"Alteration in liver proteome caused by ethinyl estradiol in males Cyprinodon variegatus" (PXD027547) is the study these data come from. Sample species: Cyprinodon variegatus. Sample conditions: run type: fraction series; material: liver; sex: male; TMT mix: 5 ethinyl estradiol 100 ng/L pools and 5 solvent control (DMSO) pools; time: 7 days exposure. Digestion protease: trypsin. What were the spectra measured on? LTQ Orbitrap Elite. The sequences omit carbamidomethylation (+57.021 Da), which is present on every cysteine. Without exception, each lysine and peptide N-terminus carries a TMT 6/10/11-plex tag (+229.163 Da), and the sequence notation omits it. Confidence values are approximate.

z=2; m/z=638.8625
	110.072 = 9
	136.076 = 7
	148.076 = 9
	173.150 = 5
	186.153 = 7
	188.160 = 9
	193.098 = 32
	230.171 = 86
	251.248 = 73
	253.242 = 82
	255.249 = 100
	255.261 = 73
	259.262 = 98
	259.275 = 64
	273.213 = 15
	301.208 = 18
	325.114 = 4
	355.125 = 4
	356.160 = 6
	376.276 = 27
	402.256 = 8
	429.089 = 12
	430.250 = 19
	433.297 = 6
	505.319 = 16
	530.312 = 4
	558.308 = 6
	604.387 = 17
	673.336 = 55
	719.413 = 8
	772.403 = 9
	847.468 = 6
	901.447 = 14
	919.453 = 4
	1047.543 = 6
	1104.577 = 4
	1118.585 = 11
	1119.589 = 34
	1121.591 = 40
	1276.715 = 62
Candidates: {"AEQDVEK": 0.99}
Molecular formula: C49[13C]8H95N11[15N]2O19
Error: +2.2 ppm
Bond coverage: 6 of 6
Protein: 60S ribosomal protein L13 (A0A3Q2DCX1)
Position in protein: 203-209
Organism: Cyprinodon variegatus
Observed mass: 1275.710 Da
Peptide ends: one end was not made by the enzyme
Stretches of unproven order: none
What each peak is: 376.276 = y(1); 505.319 = y(2); 604.387 = y(3); 719.413 = y(4); 847.468 = y(5); 301.208 = b(1); 430.250 = b(2); 558.308 = b(3); 673.336 = b(4); 772.403 = b(5); 901.447 = b(6); 273.213 = a(1); 402.256 = a(2); 530.312 = a(3); 1276.715 = prec; 230.171 = intact tag